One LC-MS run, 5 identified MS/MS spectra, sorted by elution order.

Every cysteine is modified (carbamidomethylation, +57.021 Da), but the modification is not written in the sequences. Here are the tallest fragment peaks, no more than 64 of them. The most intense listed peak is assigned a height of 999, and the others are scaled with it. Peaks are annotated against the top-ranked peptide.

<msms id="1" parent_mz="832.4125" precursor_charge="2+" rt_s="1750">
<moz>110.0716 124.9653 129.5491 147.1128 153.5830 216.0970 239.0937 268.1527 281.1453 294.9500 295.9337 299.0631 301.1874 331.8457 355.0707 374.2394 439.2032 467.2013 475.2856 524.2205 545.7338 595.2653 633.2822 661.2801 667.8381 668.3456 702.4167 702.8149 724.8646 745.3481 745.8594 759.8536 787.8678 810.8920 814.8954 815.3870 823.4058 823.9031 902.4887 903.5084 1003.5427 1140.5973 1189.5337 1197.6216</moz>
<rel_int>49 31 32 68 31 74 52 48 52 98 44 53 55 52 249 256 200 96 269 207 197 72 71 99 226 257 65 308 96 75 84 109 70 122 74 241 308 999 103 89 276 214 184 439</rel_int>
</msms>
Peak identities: y1 (147.1128) | y4 (374.2394) | y5 (475.2856) | y7 (702.4167) | y9 (902.4887) | y10 (1003.5427) | y11 (1140.5973) | y12 (1197.6216) | y13++ (667.8381) | y14++ (724.8646) | b2 (216.0970) | b4 (467.2013) | b5 (524.2205) | b6 (661.2801) | b10++ (545.7338) | b11 (1189.5337) | b11++ (595.2653) | b14++ (702.8149) | a4 (439.2032) | a6 (633.2822) | p-H2O++ (823.4058) | p-NH3++ (823.9031) | imm(H) (110.0716) | y13++ iso1 (668.3456)
Candidates, best first:
- TNNHGHTAEQVTGGIK (0.99)

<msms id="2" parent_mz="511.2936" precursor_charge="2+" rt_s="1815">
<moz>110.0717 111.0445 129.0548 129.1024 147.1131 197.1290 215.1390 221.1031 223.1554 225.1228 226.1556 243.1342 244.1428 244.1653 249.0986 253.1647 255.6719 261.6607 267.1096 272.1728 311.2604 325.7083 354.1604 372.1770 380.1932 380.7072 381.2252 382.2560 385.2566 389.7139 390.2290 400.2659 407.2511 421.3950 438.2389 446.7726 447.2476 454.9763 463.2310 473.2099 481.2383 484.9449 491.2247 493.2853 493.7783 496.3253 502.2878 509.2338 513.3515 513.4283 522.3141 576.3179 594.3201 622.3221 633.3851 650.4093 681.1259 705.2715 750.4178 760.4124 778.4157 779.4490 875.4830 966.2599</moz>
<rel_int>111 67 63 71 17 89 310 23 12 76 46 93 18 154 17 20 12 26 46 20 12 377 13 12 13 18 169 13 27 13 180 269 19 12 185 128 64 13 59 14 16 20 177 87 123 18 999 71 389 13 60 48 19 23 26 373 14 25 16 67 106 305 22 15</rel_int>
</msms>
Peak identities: y1 (147.1131) | y2 (244.1653) | y3 (400.2659) | y4 (513.3515) | y5 (650.4093) | y5++ (325.7083) | y6 (779.4490) | y6++ (390.2290) | y7++ (446.7726) | b2 (243.1342) | b3 (372.1770) | b4 (509.2338) | b5 (622.3221) | b6 (778.4157) | b6++ (389.7139) | b7 (875.4830) | b7++ (438.2389) | y1-H2O (129.1024) | y2-H2O (226.1556) | y3-H2O (382.2560) | y4-NH3 (496.3253) | y5-NH3 (633.3851) | y6-H2O++ (381.2252) | b2-H2O (225.1228) | b3-H2O (354.1604) | b4-H2O (491.2247) | b6-H2O (760.4124) | b6-H2O++ (380.7072) | a2 (215.1390) | a4 (481.2383) | a5 (594.3201) | p-H2O++ (502.2878) | internal EH-H2O (249.0986) | internal EH (267.1096) | internal LEH (380.1932) | internal HIR (407.2511) | imm(H) (110.0717)
Candidates, best first:
- ELEHIRPK (0.99)

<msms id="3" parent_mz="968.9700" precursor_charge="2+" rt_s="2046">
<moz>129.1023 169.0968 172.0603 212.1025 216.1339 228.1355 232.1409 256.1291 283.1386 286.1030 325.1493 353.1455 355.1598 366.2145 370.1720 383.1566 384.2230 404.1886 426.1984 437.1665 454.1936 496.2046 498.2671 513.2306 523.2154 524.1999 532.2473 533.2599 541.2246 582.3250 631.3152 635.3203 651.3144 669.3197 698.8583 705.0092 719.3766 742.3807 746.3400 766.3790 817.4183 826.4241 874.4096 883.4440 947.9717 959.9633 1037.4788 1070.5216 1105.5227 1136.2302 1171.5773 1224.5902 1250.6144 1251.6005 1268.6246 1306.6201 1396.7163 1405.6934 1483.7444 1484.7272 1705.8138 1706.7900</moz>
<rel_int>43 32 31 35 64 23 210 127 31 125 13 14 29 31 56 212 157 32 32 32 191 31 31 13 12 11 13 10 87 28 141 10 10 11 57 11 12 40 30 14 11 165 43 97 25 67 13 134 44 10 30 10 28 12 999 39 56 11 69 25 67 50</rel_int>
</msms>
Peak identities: y2 (232.1409) | y4 (404.1886) | y5 (532.2473) | y6 (631.3152) | y7 (746.3400) | y8 (874.4096) | y10 (1070.5216) | y11 (1171.5773) | y12 (1268.6246) | y13 (1396.7163) | y13++ (698.8583) | y14 (1483.7444) | y14++ (742.3807) | y16++ (826.4241) | y17++ (883.4440) | b1 (172.0603) | b2 (286.1030) | b3 (383.1566) | b4 (454.1936) | b5 (541.2246) | b6 (669.3197) | b7 (766.3790) | b12 (1306.6201) | b13 (1405.6934) | b16 (1705.8138) | y12-H2O (1250.6144) | y12-NH3 (1251.6005) | y16-H2O++ (817.4183) | b4-NH3 (437.1665) | b5-H2O (523.2154) | b5-NH3 (524.1999) | b6-H2O (651.3144) | a3 (355.1598) | a4 (426.1984) | a5 (513.2306) | p-H2O++ (959.9633) | internal PA (169.0968) | internal NP (212.1025) | internal SK (216.1339) | internal VQ (228.1355) | internal PAS (256.1291) | internal NPA (283.1386) | internal NPAS (370.1720) | internal PASK (384.2230) | internal PASKPT (582.3250)
Candidates, best first:
- (ac)-ENPASKPTPVQDVQGDGR (0.99)

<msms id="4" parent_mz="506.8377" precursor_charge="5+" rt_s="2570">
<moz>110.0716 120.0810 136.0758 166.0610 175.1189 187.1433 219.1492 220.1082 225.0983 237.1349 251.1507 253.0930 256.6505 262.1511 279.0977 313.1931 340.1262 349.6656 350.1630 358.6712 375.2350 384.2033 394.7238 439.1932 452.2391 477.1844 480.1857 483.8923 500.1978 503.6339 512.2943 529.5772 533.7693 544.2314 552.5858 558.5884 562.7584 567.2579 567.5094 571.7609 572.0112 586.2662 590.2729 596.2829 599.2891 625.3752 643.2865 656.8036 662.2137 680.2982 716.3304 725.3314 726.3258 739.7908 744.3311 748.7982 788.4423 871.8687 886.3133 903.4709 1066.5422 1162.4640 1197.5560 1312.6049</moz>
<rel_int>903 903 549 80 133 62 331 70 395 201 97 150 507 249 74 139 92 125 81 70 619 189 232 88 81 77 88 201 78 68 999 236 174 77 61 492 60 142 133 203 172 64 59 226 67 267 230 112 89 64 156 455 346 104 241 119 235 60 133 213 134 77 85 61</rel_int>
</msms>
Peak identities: y1 (175.1189) | y2 (262.1511) | y3 (375.2350) | y4 (512.2943) | y4++ (256.6505) | y5 (625.3752) | y5++ (313.1931) | y6 (788.4423) | y6++ (394.7238) | y7 (903.4709) | y7++ (452.2391) | y8 (1066.5422) | y8++ (533.7693) | y9++ (599.2891) | y10 (1312.6049) | y10++ (656.8036) | y11++ (725.3314) | y11+++ (483.8923) | y12+++ (529.5772) | y13+++ (558.5884) | y14+++ (596.2829) | y18+++ (716.3304) | b3 (384.2033) | b5 (586.2662) | b6 (643.2865) | b7 (744.3311) | b15++ (871.8687) | b7-H2O (726.3258) | a2 (219.1492) | internal HS (225.0983) | internal VH (237.1349) | internal LH (251.1507) | internal HD (253.0930) | internal YD (279.0977) | internal HSD (340.1262) | internal VHSD (439.1932) | internal SHHD (477.1844) | imm(H) (110.0716) | imm(F) (120.0810) | imm(Y) (136.0758)
Candidates, best first:
- FVHSDGTISHHDMYDYLHLSR (0.99)

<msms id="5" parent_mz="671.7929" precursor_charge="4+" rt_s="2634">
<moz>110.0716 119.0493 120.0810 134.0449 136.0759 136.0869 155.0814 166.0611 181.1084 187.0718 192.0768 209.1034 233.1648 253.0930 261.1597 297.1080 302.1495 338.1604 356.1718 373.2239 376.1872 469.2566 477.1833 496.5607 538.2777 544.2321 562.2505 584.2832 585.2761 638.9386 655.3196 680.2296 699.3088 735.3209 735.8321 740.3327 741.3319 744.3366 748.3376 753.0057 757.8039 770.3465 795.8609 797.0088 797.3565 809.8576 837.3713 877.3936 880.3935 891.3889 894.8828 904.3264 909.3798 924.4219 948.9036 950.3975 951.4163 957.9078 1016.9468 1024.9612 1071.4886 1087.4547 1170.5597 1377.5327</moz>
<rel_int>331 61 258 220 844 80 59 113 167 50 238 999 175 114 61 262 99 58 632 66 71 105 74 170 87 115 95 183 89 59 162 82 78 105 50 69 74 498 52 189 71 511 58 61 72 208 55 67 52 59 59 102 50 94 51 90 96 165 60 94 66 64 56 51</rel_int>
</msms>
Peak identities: y1 (134.0449) | y2 (297.1080) | y5 (680.2296) | y7 (904.3264) | y12 (1377.5327) | y13++ (757.8039) | y16++ (909.3798) | y17++ (957.9078) | y17+++ (638.9386) | b2 (209.1034) | b3 (356.1718) | b4 (469.2566) | b5 (584.2832) | b6 (655.3196) | b7 (770.3465) | b9 (924.4219) | b10 (1071.4886) | b11 (1170.5597) | b21+++ (753.0057) | y17-H2O++ (948.9036) | b3-H2O (338.1604) | a2 (181.1084) | internal PG (155.0814) | internal DA (187.0718) | internal FL-CO (233.1648) | internal HD (253.0930) | internal FL (261.1597) | internal PGF (302.1495) | internal FLD (376.1872) | internal SHHD (477.1833) | internal PGFVH (538.2777) | imm(H) (110.0716) | imm(F) (120.0810) | imm(Y) (136.0759)
Candidates, best first:
- AHFLDADPGFVHSDGTISHHDMYD (0.99)

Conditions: Sample: Homo sapiens. Fragmentation: HCD.